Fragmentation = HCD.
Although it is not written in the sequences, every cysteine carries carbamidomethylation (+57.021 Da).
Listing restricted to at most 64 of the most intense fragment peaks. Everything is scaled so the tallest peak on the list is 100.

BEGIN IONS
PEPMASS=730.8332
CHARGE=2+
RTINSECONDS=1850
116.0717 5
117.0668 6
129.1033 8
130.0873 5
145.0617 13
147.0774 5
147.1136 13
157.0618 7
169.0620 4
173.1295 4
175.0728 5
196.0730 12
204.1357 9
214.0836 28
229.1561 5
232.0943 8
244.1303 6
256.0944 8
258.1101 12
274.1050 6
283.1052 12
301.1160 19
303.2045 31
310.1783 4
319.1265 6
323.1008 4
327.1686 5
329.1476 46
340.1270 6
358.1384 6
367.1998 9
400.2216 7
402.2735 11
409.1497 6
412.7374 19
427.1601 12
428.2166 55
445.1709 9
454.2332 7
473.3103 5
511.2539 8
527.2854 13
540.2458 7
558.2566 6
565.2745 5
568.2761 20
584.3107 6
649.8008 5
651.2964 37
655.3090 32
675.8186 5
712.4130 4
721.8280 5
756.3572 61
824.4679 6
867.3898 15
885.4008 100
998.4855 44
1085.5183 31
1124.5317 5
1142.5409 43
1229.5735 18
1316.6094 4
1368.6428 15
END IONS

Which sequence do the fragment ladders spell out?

Given a precursor m/z of 730.8332 and a charge of 2+, the neutral mass equals 1459.652 Da.

Start at 19.018 (water plus a proton) and follow the y series from the C-terminus:
y1 147.1136: +128.0958 = K
y2 310.1783: +163.0647 = Y
y3 367.1998: +57.0215 = G
y4 454.2332: +87.0334 = S
y5 511.2539: +57.0207 = G
y6 568.2761: +57.0222 = G
y7 655.3090: +87.0329 = S
y8 756.3572: +101.0482 = T
y9 885.4008: +129.0436 = a mass that would fit E
y10 998.4855: +113.0847 = L/I
y11 1085.5183: +87.0328 = S
y12 1142.5409: +57.0226 = G
y13 1229.5735: +87.0326 = S
y14 1316.6094: +87.0359 = S
MH+ exceeds the last y ion by 144.05, corresponding to a gap that could be G + S

b series, reading in from the N-terminus, initial value a proton (1.007):
b2 145.0617: +144.0544 = a gap that could be G + S
b3 232.0943: +87.0326 = S
b4 319.1265: +87.0322 = S

Partial sequence: {144.0544}SSGSL{129.0436}TSGGSGYK. Mass does not tell L from I, so L stands for either.

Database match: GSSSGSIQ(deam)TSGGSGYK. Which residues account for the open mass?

Gap 144.0544 -> GS (144.053)
Gap 129.0436 -> Q(deam) (129.043)
The whole peptide comes to 1459.643 Da, against 1459.652 measured.

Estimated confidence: 0.99
Fragment ions: a2 117.0668 | y1-18 129.1033 | y1-17 130.0873 | b2 145.0617 | int SS-28 147.0774 | y1 147.1136 | int SS-18 157.0618 | int SS 175.0728 | b3-18 214.0836 | b3 232.0943 | b4-18 301.1160 | y2 310.1783 | b4 319.1265 | b5-18 358.1384 | y3 367.1998 | b6-18 445.1709 | y4 454.2332 | y5 511.2539 | b7-18 558.2566 | y6 568.2761 | y14-18^2 649.8008 | y7 655.3090 | parent-18^2 721.8280 | y8 756.3572 | y9-18 867.3898 | y9 885.4008 | y10 998.4855 | y11 1085.5183 | y12-18 1124.5317 | y12 1142.5409 | y13 1229.5735 | y14 1316.6094